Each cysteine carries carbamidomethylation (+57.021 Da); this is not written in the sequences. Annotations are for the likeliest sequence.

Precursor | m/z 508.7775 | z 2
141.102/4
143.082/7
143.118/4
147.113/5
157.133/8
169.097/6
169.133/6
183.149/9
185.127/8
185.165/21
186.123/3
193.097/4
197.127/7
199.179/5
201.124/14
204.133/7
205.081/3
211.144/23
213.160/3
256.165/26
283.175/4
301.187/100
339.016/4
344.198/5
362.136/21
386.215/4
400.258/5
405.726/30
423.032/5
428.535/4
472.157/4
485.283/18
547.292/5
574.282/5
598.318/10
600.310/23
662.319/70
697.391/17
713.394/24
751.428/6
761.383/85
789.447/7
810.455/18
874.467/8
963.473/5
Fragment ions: {"y3": 301.187, "y7": 761.383, "y6": 662.319, "b3": 256.165, "IV-CO internal": 185.165, "VDM(ox) internal": 362.136, "y7-CH4SO": 697.391, "y6-CH4SO": 598.318, "AI internal": 185.127, "AI-CO internal": 157.133, "y8": 874.467, "y2": 204.133, "VP internal": 197.127, "b2": 143.082, "VP-CO internal": 169.133, "y5": 547.292, "y4": 400.258, "y1": 147.113, "y3-H2O": 283.175, "IV internal": 213.160, "y2-H2O": 186.123}
Match: AAIVDM(ox)VPGK
Confidence: secure, 99%
Elemental formula: C44H77N11O14S | Precursor mass error: +3.2 ppm | Explained intensity: 65% | Bond coverage: 8 of 9 | Residues the ladder does not order: none

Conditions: Sample from Homo sapiens. MS2 fragmentation method: HCD.